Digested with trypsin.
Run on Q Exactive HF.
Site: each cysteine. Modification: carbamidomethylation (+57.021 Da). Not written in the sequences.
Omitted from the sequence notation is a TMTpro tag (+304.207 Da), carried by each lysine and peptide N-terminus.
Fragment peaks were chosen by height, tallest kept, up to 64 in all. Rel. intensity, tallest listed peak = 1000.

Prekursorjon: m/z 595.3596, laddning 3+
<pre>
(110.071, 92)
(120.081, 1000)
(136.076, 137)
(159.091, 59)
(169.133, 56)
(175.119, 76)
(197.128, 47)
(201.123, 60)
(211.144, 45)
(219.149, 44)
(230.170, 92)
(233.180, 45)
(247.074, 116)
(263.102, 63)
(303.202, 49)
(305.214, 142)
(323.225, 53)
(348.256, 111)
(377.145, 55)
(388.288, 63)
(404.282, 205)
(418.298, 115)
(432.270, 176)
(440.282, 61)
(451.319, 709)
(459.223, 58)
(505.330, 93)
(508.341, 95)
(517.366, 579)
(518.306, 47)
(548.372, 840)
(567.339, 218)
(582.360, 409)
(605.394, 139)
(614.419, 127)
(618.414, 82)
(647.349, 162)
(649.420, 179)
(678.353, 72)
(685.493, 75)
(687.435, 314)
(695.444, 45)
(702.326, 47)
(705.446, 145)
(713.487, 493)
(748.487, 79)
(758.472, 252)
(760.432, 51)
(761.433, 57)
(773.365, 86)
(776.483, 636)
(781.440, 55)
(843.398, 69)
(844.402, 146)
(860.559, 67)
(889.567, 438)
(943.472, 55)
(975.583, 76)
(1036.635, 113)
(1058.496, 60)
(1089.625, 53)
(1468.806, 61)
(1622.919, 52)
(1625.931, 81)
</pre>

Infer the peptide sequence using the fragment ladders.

Precursor: m/z 595.3596; charge: 3+; neutral mass: 1783.057 Da.

y series read C-terminus first; origin at water plus a proton (19.018):
y1 451.319: +432.301 = K(+304.21)
y2 582.360: +131.041 = M
y3 695.444: +113.084 = L/I
Gap from the last y ion to MH+: 1088.62 = a stretch of undetermined residues

The b ions, taken from the N-terminus, build up from a proton (1.007):
b1 404.282: +403.275 = V with the terminal +304.21
b2 517.366: +113.084 = L/I
b3 614.419: +97.053 = P
b4 713.487: +99.068 = V
b5 860.559: +147.072 = F
b6 975.583: +115.024 = D
b7 1089.625: +114.042 = N
Delta (MH+ - H2O - last b): 676.43 = a stretch of undetermined residues

The peptide matched here is VLPVFDNLMK; its mass is calculated as 1783.056 Da. Note that the steps do not separate L from I.

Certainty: firm, 99%
Fragment ions: 120.081 (imm(F)), 451.319 (y1), 517.366 (b2), 713.487 (b4), 582.360 (y2), 404.282 (b1), 305.214 (intact tag), 614.419 (b3), 975.583 (b6), 685.493 (a4), 860.559 (b5), 459.223 (int PVFD), 377.145 (int FDN), 1089.625 (b7), 695.444 (y3)